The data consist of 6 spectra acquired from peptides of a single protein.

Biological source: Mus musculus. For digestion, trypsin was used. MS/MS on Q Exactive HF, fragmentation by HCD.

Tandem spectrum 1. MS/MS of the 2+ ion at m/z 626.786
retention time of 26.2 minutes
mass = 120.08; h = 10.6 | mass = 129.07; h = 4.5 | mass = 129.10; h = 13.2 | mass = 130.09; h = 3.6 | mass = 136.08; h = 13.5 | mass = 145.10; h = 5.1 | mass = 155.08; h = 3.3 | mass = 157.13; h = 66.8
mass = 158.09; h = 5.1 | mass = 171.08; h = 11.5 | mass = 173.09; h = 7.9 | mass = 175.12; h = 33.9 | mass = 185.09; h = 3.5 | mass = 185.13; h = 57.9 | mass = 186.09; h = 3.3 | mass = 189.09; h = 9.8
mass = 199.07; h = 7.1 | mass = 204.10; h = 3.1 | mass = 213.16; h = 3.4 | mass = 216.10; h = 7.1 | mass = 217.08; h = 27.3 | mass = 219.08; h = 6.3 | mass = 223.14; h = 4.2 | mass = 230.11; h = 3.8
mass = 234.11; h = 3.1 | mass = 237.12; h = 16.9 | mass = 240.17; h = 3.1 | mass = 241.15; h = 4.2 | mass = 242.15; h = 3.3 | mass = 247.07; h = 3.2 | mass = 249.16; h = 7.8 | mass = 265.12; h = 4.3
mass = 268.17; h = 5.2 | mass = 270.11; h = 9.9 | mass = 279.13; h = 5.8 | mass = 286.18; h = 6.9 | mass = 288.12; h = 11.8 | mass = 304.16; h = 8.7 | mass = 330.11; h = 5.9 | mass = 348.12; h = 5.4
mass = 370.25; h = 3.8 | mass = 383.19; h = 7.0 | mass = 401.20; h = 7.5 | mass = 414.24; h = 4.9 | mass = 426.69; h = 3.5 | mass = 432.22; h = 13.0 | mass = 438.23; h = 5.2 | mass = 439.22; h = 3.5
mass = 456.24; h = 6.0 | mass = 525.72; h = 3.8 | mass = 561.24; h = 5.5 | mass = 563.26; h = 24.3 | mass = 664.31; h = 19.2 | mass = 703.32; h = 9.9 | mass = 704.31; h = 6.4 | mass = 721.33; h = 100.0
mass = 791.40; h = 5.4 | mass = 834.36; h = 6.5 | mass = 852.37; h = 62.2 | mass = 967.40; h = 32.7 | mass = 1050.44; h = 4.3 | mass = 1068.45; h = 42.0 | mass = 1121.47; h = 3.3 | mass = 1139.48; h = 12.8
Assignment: LATDMGTMQER
Confidence: almost certain
Peak labels:
175.12,y1
304.16,y2
432.22,y3
563.26,y4
664.31,y5
721.33,y6
852.37,y7
426.69,y7²⁺
967.40,y8
1068.45,y9
1139.48,y10
185.13,b2
286.18,b3
401.20,b4
158.09,y1-NH3
703.32,y6-H2O
704.31,y6-NH3
834.36,y7-H2O
1050.44,y9-H2O
525.72,y9-H2O²⁺
1121.47,y10-H2O
561.24,y10-H2O²⁺
268.17,b3-H2O
383.19,b4-H2O
157.13,a2
145.10,internal AT-CO
155.08,internal AT-H2O
173.09,internal AT
189.09,internal TD-CO
199.07,internal TD-H2O
217.08,internal TD
219.08,internal DM-CO
247.07,internal DM
270.11,internal ATD-H2O
288.12,internal ATD
330.11,internal TDM-H2O
348.12,internal TDM

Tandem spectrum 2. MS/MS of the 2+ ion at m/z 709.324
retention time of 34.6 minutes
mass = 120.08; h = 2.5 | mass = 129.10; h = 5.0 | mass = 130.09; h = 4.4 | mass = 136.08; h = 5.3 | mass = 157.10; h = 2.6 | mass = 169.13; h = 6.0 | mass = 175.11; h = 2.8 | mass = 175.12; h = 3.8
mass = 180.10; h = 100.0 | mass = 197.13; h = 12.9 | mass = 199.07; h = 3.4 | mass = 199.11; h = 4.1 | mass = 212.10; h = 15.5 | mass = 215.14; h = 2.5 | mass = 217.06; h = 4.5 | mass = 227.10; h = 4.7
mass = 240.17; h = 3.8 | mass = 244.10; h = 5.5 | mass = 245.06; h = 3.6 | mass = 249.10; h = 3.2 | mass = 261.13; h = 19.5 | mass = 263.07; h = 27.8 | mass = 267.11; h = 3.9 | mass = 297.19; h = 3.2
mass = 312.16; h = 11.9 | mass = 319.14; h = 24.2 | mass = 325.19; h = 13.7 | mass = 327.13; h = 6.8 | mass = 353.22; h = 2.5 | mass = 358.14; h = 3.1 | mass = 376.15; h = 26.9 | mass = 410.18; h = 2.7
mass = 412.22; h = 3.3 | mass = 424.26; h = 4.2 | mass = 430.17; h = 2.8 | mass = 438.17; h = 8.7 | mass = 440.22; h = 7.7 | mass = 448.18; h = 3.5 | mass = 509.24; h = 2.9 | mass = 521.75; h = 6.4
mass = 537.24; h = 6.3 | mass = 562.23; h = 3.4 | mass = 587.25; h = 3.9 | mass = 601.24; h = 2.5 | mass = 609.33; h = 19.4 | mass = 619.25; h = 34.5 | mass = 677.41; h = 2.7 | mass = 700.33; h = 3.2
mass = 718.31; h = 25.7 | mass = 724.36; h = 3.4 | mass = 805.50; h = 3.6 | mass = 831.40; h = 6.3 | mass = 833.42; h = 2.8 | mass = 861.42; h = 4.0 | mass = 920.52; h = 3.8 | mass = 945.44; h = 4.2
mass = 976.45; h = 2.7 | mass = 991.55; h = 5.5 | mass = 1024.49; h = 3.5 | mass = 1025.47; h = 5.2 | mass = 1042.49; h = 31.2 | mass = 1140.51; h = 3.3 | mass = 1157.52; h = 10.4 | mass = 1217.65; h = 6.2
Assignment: IM[Oxidation]DPNIVGNEHY
Confidence: almost certain
Peak labels:
319.14,y2
448.18,y3
562.23,y4
619.25,y5
718.31,y6
831.40,y7
945.44,y8
1042.49,y9
521.75,y9²⁺
1157.52,y10
261.13,b2
376.15,b3
587.25,b5
700.33,b6
430.17,y3-H2O
601.24,y5-H2O
1024.49,y9-H2O
1025.47,y9-NH3
197.13,b2-CH4SO
312.16,b3-CH4SO
358.14,b3-H2O
325.19,internal PNI
327.13,internal DPN
424.26,internal PNIV
438.17,internal GNEH
440.22,internal DPNI
136.08,imm(Y)

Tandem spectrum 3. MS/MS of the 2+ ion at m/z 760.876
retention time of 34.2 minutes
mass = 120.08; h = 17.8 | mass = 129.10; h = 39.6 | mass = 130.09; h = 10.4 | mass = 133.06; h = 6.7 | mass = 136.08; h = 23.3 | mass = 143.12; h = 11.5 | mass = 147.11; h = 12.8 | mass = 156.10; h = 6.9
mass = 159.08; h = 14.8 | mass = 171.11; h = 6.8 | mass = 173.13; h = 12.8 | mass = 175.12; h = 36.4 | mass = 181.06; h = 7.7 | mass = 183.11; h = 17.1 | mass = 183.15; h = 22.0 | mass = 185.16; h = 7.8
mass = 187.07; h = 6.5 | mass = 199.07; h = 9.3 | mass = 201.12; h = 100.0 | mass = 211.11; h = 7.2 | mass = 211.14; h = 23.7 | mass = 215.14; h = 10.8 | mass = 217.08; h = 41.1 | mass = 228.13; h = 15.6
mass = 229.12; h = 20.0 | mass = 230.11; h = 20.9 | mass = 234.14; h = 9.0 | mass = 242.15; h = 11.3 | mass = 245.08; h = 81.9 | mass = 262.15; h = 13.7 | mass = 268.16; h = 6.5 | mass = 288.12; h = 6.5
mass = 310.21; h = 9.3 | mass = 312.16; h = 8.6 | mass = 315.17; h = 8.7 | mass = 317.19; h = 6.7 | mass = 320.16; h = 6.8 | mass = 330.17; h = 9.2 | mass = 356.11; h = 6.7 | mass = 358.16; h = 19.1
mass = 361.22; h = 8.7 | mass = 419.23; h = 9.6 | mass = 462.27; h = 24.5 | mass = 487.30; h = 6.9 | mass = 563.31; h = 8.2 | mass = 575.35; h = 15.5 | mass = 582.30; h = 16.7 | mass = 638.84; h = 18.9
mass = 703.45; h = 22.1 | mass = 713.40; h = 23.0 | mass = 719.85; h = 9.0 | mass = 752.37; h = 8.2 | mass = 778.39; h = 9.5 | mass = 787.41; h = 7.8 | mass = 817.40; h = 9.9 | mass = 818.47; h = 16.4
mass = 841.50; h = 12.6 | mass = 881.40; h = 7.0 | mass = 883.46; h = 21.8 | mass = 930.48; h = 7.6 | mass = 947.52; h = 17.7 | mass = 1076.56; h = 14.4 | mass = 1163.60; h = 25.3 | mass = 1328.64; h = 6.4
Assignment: DELSEEDKLTVSR
Confidence: almost certain
Peak labels:
175.12,y1
262.15,y2
361.22,y3
462.27,y4
575.35,y5
703.45,y6
818.47,y7
947.52,y8
1076.56,y9
1163.60,y10
582.30,y10²⁺
638.84,y11²⁺
245.08,b2
358.16,b3
217.08,a2
330.17,a3
752.37,p-NH3²⁺

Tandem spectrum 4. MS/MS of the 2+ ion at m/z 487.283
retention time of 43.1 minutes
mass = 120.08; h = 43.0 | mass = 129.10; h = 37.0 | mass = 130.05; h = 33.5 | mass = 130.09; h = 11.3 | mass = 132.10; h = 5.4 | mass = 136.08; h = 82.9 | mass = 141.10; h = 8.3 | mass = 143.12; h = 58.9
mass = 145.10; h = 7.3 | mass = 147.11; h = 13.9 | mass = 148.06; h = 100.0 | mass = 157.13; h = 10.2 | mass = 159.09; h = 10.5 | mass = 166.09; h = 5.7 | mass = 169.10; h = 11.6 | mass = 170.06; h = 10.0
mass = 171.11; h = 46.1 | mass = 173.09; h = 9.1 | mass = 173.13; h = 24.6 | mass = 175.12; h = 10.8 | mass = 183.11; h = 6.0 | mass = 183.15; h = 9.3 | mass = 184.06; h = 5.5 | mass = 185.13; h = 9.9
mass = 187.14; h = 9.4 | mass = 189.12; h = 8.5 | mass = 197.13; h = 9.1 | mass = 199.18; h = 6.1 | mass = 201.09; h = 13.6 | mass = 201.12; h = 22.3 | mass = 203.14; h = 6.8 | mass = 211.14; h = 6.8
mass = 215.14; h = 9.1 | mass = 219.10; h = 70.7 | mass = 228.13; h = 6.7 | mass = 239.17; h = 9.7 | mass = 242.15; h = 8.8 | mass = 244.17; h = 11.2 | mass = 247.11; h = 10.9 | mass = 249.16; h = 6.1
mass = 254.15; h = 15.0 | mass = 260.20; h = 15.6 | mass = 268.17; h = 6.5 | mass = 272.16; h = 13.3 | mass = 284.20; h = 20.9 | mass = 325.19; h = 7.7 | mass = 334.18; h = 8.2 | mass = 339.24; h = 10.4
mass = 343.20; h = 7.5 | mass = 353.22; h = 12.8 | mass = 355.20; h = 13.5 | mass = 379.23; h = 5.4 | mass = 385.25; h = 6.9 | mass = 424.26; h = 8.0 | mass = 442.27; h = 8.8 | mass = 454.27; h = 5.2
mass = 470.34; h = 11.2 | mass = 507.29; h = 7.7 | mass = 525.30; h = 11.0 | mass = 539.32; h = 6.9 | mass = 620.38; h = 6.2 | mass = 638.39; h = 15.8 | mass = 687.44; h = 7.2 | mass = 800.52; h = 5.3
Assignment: VALTGLTVAE
Confidence: almost certain
Peak labels:
148.06,y1
219.10,y2
171.11,b2
284.20,b3
385.25,b4
442.27,b5
130.05,y1-H2O
201.09,y2-H2O
424.26,b5-H2O
638.39,b7-H2O
143.12,a2
254.15,internal LTG-H2O
272.16,internal LTG
343.20,internal ALTG

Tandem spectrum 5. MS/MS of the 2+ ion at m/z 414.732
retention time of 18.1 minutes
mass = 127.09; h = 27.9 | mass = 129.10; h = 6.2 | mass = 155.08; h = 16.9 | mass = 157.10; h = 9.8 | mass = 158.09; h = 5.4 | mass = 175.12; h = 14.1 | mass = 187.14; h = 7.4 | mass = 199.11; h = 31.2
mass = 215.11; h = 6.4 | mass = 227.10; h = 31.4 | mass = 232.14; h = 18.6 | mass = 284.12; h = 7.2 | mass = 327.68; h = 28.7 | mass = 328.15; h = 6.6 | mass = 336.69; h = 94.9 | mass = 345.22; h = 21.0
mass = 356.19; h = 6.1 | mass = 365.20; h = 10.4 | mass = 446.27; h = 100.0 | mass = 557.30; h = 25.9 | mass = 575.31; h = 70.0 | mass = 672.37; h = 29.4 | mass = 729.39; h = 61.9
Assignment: VGPETLGR
Confidence: almost certain
Peak labels:
175.12,y1
232.14,y2
345.22,y3
446.27,y4
575.31,y5
672.37,y6
336.69,y6²⁺
729.39,y7
365.20,y7²⁺
157.10,b2
158.09,y1-NH3
215.11,y2-NH3
557.30,y5-H2O
327.68,y6-H2O²⁺
356.19,y7-H2O²⁺
129.10,a2
127.09,internal GP-CO
155.08,internal GP
199.11,internal PE-CO
227.10,internal PE
284.12,internal GPE
328.15,internal PET

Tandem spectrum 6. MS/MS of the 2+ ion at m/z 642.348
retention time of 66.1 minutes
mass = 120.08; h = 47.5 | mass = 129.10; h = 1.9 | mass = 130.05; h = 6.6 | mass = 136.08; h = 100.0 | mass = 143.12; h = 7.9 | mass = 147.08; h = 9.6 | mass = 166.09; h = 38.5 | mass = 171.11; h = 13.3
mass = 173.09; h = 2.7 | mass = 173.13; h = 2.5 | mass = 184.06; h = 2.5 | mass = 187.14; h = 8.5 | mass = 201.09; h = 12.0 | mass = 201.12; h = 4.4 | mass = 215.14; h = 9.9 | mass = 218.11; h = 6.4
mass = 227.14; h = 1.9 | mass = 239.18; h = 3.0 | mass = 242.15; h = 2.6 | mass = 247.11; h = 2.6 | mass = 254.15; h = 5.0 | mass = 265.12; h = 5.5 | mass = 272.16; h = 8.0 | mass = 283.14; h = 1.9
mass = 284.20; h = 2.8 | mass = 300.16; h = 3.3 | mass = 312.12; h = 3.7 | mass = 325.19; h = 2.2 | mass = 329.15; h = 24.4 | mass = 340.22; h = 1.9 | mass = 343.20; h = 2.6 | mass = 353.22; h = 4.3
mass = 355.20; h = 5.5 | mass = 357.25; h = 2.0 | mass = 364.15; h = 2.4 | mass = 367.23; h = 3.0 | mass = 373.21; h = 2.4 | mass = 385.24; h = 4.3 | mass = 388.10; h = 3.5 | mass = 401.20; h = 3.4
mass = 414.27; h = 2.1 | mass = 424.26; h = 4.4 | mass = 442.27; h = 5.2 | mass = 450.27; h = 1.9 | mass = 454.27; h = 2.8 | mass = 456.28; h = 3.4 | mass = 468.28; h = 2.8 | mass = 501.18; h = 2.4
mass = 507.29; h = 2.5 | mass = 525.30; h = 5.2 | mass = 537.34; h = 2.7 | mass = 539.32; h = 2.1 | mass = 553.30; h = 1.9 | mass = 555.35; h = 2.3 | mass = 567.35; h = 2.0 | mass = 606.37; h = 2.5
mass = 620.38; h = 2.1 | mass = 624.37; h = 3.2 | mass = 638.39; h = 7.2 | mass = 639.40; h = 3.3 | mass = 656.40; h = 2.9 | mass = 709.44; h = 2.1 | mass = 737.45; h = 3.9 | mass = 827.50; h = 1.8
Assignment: VALTGLTVAEYF
Confidence: almost certain
Peak labels:
166.09,y1
329.15,y2
171.11,b2
284.20,b3
385.24,b4
442.27,b5
555.35,b6
656.40,b7
367.23,b4-H2O
424.26,b5-H2O
537.34,b6-H2O
638.39,b7-H2O
737.45,b8-H2O
143.12,a2
357.25,a4
414.27,a5
173.09,internal AE-CO
173.13,internal TV-CO
187.14,internal LT-CO
201.09,internal AE
201.12,internal TV
215.14,internal LT
254.15,internal LTG-H2O
272.16,internal LTG
300.16,internal VAE
343.20,internal ALTG
364.15,internal AEY
373.21,internal TGLT
401.20,internal TVAE
120.08,imm(F)
136.08,imm(Y)

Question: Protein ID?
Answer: ATP synthase F(1) complex catalytic subunit beta, mitochondrial (Atp5f1b, P56480).

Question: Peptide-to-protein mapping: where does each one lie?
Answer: VGPETLGR (136-143), VALTGLTVAE (282-291), VALTGLTVAEYF (282-293), LATDMGTMQER (335-345), IMDPNIVGNEHY (407-418), DELSEEDKLTVSR (444-456).

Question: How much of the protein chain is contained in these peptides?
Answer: That is 56 of 529 residues, so 11%.